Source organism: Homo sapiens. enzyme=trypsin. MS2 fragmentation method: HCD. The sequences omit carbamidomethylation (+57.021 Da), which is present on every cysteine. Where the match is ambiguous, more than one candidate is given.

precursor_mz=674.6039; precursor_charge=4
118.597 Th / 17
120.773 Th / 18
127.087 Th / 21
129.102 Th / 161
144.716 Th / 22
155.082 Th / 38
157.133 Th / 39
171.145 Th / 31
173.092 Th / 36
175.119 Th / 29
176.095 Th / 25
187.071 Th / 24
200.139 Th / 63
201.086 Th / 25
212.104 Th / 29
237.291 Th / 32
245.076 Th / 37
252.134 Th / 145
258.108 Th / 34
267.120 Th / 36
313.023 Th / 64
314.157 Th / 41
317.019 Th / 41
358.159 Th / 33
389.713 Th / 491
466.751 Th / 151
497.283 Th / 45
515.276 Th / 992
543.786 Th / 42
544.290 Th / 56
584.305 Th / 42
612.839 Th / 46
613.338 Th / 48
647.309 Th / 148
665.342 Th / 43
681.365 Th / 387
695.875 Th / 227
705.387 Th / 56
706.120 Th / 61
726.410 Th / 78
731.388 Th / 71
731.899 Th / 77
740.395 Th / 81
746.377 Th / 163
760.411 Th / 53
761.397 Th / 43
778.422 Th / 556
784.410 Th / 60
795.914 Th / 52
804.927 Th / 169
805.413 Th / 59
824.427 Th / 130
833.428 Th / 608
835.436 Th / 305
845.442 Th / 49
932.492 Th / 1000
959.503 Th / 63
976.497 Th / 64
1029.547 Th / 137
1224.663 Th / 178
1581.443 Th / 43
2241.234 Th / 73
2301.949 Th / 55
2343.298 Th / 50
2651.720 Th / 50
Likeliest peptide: AKAADRLPNLSSPSAEGPPGPPSGPAPR at M+1 (90%)
Formula: C116H188N36O38
Intensity explained: 78%
Backbone bonds with an ion: 13 of 27
Fragment matches: 175.119 y1, 497.283 y5, 584.305 y6, 681.365 y7, 778.422 y8, 389.713 y8 2+, 835.436 y9, 932.492 y10, 466.751 y10 2+, 1029.547 y11, 515.276 y11 2+, 543.786 y12 2+, 200.139 b2, 613.338 b6, 1224.663 b12, 612.839 b12 2+, 740.395 b15 2+, 804.927 b16 2+, 833.428 b17 2+, 760.411 y8-H2O, 761.397 y8-NH3, 127.087 b3-H2O 2+, 695.875 b14-H2O 2+, 731.388 b15-H2O 2+, 795.914 b16-H2O 2+, 824.427 b17-H2O 2+, 155.082 internal GP, 173.092 internal AE-CO, 187.071 internal AD, 201.086 internal AE, 212.104 internal PN, 252.134 internal GPP, 258.108 internal AAD, 544.290 y12 2+ isotope